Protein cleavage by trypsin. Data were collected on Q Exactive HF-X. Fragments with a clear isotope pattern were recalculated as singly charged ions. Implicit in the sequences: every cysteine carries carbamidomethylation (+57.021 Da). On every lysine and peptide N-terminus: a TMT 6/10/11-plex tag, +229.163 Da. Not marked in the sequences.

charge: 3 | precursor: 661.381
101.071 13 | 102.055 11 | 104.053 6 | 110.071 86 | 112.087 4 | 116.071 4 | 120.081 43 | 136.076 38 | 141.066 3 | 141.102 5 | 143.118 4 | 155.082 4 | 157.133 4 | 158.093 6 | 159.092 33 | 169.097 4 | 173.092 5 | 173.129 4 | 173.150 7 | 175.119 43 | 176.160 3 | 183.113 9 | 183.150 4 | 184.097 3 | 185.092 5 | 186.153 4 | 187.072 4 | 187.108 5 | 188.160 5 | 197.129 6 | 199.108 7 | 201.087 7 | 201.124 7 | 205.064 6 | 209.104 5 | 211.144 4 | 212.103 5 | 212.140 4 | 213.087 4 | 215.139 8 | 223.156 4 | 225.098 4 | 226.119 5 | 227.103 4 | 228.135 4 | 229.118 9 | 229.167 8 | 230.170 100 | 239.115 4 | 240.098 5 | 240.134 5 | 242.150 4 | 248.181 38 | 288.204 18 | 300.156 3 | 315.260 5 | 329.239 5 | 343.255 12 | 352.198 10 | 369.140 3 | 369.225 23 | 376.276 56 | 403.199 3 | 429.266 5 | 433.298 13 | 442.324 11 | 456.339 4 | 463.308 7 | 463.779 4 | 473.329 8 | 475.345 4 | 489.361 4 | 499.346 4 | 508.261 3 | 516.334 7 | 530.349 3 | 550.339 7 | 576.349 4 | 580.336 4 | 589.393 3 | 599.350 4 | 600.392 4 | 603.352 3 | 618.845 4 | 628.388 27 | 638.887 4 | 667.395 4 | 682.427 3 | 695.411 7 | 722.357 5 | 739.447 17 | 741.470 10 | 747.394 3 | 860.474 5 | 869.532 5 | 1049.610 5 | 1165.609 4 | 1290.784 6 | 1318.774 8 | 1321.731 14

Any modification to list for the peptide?
Yes. To be listed: oxidation on M8.

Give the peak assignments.
y1 +R: 175.12
y3 +PP: 369.23
y6 +SLL: 682.43
y7 +G: 739.45
b1 +L: 343.26
b2 +V: 442.32
b3 +G: 499.35
b4 +E: 628.39
b5 +L: 741.47
b6 +Q: 869.53
y1-NH3: 158.09
y3-NH3: 352.20
y11-CH4SO: 1049.61
a1: 315.26
a4: 600.39
immonium Q: 101.07
immonium E: 102.06
immonium M: 104.05
immonium R-NH3: 112.09
tag ion: 230.17

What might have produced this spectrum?
- LVGELQGM[+15.9949]GLGSLLPPR - very strong, 99%

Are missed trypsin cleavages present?
No missed sites.

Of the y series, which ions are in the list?
y1, y3, y6 and y7.

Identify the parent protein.
Tumor necrosis factor alpha-induced protein 2 (TNFAIP2, Q03169), residues 295 to 311.

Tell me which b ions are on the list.
b1, b2, b3, b4, b5 and b6.